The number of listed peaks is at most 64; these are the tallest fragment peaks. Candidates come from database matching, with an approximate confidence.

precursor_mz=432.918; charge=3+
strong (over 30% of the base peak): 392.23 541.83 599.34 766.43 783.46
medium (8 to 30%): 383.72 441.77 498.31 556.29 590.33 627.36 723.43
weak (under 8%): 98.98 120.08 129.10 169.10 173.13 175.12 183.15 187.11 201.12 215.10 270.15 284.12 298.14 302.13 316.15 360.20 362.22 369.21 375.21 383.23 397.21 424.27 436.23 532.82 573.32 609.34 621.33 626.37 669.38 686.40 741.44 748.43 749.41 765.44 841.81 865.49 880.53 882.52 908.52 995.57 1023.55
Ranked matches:
1. VDSLVPIGRGQR (very high)
PTMs: none
Chemical formula: C55H97N19O17
Calculated mass: 1295.7310 Da
Matched intensity: 85%
Backbone bonds with an ion: 8 of 11
Measured neutral mass: 1295.732 Da
Order not fixed by the main ion series: P6-I7, G8-R9, G10-Q11
Marked peaks:
173.13 → SL-CO internal
175.12 → y1
187.11 → a2
201.12 → SL internal
215.10 → b2
284.12 → b3-H2O
298.14 → DSL-H2O internal
302.13 → b3
316.15 → DSL internal
360.20 → y3
383.72 → y7-NH3 2+
392.23 → y7 2+
397.21 → b4-H2O
424.27 → PIGR internal
441.77 → y8 2+
498.31 → y9 2+
532.82 → y10-H2O 2+
541.83 → y10 2+
556.29 → y5-NH3
573.32 → y5
590.33 → y11-H2O 2+
599.34 → y11 2+
669.38 → y6-NH3
766.43 → y7-NH3
783.46 → y7
865.49 → y8-NH3

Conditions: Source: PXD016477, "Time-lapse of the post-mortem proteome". Species: Mus musculus. Experimental condition: strain: CBB6F1; material: mandible (dentary); genotype: wild type; treatment: post-mortem at 21 °C; time: 24 h post-mortem. Proteins were proteolysed with trypsin. Note that the instrument was Q Exactive.